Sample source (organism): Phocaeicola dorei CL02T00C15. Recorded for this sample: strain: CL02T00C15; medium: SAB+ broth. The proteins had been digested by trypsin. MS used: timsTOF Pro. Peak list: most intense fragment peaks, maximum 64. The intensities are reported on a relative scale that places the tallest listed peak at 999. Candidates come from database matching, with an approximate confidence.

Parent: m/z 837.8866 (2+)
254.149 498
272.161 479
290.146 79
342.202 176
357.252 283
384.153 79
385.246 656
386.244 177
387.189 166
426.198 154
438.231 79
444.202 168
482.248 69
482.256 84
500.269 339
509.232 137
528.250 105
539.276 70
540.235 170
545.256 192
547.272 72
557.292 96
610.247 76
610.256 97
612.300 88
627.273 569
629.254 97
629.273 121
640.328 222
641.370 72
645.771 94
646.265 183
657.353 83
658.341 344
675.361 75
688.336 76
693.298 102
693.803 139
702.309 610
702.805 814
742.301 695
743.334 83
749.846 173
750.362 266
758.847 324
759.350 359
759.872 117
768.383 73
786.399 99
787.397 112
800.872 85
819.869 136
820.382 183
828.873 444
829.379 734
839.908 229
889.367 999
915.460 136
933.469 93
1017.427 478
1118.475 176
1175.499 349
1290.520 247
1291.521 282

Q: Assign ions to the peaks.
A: [(290.146, "y2"), (540.235, "y4"), (627.273, "y5"), (742.301, "y6"), (889.367, "y7"), (1017.427, "y8"), (1118.475, "y9"), (1175.499, "y10"), (1290.520, "y11"), (645.771, "y11(2+)"), (702.309, "y12(2+)"), (758.847, "y13(2+)"), (272.161, "b3"), (385.246, "b4"), (500.269, "b5"), (557.292, "b6"), (658.341, "b7"), (786.399, "b8"), (933.469, "b9"), (610.247, "y5-17"), (693.298, "y12-18(2+)"), (749.846, "y13-18(2+)"), (254.149, "b3-18"), (482.256, "b5-18"), (539.276, "b6-18"), (640.328, "b7-18"), (768.383, "b8-18"), (915.460, "b9-18"), (357.252, "a4"), (828.873, "p-18(2+)"), (829.379, "p-17(2+)"), (342.202, "LID internal"), (387.189, "IDGT internal"), (693.803, "y12-18(2+) 13C"), (702.805, "y12(2+) 13C"), (759.350, "y13(2+) 13C"), (1291.521, "y11 13C")]

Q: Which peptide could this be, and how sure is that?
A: GTLIDGTQFDSSYDR
Estimated confidence: secure

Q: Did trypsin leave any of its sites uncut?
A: Missed cleavages: none.

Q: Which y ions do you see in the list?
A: y2, y4, y5, y6, y7, y8, y9, y10, y11, y12 and y13.

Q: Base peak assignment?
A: The ion y7 gives the peak at m/z 889.367; it corresponds to the last 7 residues (FDSSYDR), charge 1+.

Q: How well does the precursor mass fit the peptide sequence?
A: Calculated m/z: 837.8839; error: +3.2 ppm.